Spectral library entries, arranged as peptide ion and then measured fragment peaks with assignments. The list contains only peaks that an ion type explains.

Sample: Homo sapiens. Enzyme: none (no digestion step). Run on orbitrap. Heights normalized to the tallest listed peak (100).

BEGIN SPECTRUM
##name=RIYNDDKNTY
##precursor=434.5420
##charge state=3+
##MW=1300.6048
#m/z  RelativeIntensity  ion
136.075  100  immonium Y
777.349  32  b6
1301.608  30  parent
270.192  29  b2
182.081  26  y1
547.299  16  b4
662.323  13  b5
1001.462  12  b8-H2O
242.197  11  a2
405.259  9  a3
1019.487  8  b8
905.439  7  b7
760.325  7  b6-NH3
645.299  6  b5-NH3
444.225  4  b7-H2O²⁺
379.160  4  y3-H2O
519.304  4  a4
216.098  3  NT internal
244.129  3  DK internal
112.087  3  immonium R-NH3
1103.511  3  b9-NH3
265.117  2  y2-H2O
525.267  2  y4
888.418  2  b7-NH3
283.130  2  y2
END SPECTRUM
Match probability: 0.99